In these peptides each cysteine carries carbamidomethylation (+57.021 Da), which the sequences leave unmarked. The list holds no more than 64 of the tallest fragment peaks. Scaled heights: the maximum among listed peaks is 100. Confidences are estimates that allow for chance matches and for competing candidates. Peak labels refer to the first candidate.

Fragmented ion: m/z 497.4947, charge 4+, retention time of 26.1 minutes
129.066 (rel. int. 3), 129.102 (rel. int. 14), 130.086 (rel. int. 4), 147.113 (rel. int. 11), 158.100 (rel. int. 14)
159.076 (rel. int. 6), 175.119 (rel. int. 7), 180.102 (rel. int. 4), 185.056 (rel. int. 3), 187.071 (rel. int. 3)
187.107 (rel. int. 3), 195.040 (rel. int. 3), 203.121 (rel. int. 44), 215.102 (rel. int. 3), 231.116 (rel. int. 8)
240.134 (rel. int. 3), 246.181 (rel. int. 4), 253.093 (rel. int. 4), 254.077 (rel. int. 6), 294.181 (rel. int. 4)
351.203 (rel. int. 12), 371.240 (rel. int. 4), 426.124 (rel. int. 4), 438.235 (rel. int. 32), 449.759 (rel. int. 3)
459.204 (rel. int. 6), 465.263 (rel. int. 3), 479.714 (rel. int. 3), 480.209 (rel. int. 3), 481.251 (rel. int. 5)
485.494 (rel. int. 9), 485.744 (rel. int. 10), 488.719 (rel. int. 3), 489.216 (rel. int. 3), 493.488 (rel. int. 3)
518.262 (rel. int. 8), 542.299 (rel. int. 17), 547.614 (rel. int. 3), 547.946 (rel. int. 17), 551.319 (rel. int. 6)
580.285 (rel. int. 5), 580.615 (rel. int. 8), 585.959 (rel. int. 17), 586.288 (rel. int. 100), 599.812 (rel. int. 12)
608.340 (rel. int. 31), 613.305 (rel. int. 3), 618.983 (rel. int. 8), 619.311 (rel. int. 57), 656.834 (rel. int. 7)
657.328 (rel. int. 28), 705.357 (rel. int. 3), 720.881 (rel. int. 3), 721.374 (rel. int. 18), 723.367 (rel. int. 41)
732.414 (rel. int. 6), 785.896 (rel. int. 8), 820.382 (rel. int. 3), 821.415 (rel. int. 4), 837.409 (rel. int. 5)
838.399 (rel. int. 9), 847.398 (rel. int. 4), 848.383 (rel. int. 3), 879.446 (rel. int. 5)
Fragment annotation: 159.08 (internal DA-CO); 175.12 (y1+); 187.07 (internal DA); 187.11 (internal VD-CO); 203.12 (a2+); 215.10 (internal VD); 231.12 (b2+); 371.24 (y3+); 449.76 (y7++); 481.25 (y12+++); 542.30 (y9++); 547.95 (y14+++); 586.29 (y15+++); 599.81 (y10++); 619.31 (y16+++); 657.33 (y11++); 721.37 (y12++); 785.90 (y13++); 821.42 (y14++); 848.38 (b15-H2O++)
Likeliest peptide: MVDAEKN(+0.98)DANIREEPVR - 0.95
Mods: deamidation on N7; Monoisotopic mass: 1985.9477 Da; Mass error: +1.0 ppm; Intensity explained: 51%; Bond coverage: 11 of 16; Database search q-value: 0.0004; Source protein: Condensin complex subunit 1 (dpy-28, Q9U2M1); Order not shown by the fragments: A9-N10, I11-E14, P15-V16

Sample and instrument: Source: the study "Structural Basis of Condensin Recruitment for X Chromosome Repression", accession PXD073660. The sample under study is from Caenorhabditis elegans. Experimental condition: treatment: BS3 cross-linking; dose: 0.5 mM BS3; extract: in-gel trypsin digest of cross-linked bands. The sample was digested using trypsin. Which instrument? Orbitrap Ascend.